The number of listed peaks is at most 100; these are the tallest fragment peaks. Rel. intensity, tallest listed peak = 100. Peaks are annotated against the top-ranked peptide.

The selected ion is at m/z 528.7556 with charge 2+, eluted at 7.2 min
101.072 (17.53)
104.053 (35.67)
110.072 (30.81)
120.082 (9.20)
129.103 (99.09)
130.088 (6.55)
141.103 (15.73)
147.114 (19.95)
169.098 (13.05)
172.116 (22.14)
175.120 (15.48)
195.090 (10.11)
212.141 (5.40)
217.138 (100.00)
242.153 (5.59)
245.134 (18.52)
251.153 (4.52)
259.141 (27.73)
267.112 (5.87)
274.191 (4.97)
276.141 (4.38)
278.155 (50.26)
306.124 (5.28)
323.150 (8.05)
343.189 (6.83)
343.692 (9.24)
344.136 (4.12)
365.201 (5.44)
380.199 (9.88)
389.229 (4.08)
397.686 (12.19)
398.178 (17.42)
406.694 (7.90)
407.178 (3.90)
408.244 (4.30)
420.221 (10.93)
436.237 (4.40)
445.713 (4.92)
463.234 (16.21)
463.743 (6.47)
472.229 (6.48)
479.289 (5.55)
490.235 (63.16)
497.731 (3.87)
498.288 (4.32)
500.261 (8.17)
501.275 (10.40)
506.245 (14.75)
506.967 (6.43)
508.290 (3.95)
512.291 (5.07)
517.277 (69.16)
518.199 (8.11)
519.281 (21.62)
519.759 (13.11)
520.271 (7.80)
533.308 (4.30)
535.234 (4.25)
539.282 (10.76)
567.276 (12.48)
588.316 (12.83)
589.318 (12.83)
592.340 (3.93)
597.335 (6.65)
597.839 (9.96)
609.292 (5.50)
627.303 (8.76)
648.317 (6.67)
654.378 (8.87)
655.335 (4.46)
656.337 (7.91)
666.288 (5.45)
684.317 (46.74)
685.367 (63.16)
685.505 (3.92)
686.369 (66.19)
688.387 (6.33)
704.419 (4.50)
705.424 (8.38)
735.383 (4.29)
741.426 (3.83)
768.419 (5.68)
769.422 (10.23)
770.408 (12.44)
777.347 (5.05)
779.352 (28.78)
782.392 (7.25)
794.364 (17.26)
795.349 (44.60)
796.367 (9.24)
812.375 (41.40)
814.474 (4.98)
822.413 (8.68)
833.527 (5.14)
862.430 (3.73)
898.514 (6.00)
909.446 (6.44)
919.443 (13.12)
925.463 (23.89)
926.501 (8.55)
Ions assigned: 147.114 = y1 +K; 278.155 = y2 +M; 490.235 = y4 +PD; 627.303 = y5 +H; 684.317 = y6 +G; 812.375 = y7 +Q; 406.694 = y7++; 925.463 = y8 +L; 463.234 = y8++; 245.134 = b2 +ML; 567.276 = b5 +QGH; 779.352 = b7 +PD; 129.103 = y1-H2O; 130.088 = y1-NH3; 472.229 = y4-H2O; 609.292 = y5-H2O; 794.364 = y7-H2O; 795.349 = y7-NH3; 397.686 = y7-H2O++; 398.178 = y7-NH3++; 217.138 = a2; 539.282 = a5; 195.090 = int(GH); 242.153 = int(LQ); 323.150 = int(QGH); 101.072 = imm. Q; 104.053 = imm. M; 110.072 = imm. H
Leading candidate: MLQGHPDMK
Match confidence: secure
Runners-up: -
Monoisotopic mass: 1055.4892 Da | Mass error: +7.0 ppm | Bonds covered: 7 of 8 | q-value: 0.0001 | From protein: 1-deoxy-D-xylulose-5-phosphate synthase (DEACI_0331, A0A8S0WKY8) | Taxon: Acididesulfobacillus acetoxydans | Residues the ladder does not order: P6-D7
Probable co-eluting peptide: M[Oxidation]KLHELKPAPGSTR [z=3] - 175.120 = y1; 276.141 = b2; 420.221 = y4; 517.277 = y5; 588.316 = y6; 685.367 = y7

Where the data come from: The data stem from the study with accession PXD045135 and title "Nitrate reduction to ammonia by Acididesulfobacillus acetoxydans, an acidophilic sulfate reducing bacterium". This one is from Acididesulfobacillus acetoxydans. The sample: strain: DSM 29876; material: cells; medium: anoxic basal medium with glycerol and yeast extract; time: mid-exponential phase; treatment: sulfate as electron acceptor (20 mM sulfate). Protein cleavage by trypsin. Data were collected with HCD fragmentation on Orbitrap Exploris 480.